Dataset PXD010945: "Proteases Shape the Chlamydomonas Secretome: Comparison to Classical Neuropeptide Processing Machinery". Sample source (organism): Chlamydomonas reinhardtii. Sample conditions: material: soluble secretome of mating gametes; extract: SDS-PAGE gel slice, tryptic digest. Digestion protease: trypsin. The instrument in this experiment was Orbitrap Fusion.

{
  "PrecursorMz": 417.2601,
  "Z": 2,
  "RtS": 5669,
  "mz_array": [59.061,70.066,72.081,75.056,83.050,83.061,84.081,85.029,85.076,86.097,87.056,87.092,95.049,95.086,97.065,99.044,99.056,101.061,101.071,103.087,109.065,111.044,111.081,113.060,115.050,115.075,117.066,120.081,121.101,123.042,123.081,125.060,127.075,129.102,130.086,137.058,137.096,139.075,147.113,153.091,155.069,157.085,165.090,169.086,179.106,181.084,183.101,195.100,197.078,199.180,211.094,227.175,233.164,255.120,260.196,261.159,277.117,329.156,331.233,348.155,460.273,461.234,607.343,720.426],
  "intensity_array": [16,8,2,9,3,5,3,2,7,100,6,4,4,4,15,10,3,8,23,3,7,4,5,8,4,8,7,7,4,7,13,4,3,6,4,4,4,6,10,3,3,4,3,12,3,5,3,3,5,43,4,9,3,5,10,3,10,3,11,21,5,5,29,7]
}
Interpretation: LLFEALK
Conf.: 99%
Chemical formula: C41H68N8O10 | Calculated monoisotopic mass: 832.5058 Da | Error: -0.2 ppm | Matched intensity: 50% | Backbone bonds with an ion: 6 of 6 | Neutral mass: 832.506 Da | Order taken from the database: none
Identified fragments: y1 = 147.113; y2 = 260.196; y3 = 331.233; y4 = 460.273; y5 = 607.343; y6 = 720.426; b2 = 227.175; y1-H2O = 129.102; y1-NH3 = 130.086; a2 = 199.180; internal-LF-CO = 233.164; internal-LF = 261.159; internal-FE = 277.117; internal-FEA = 348.155; Imm-K-NH3 = 84.081; Imm-L/I = 86.097; Imm-F = 120.081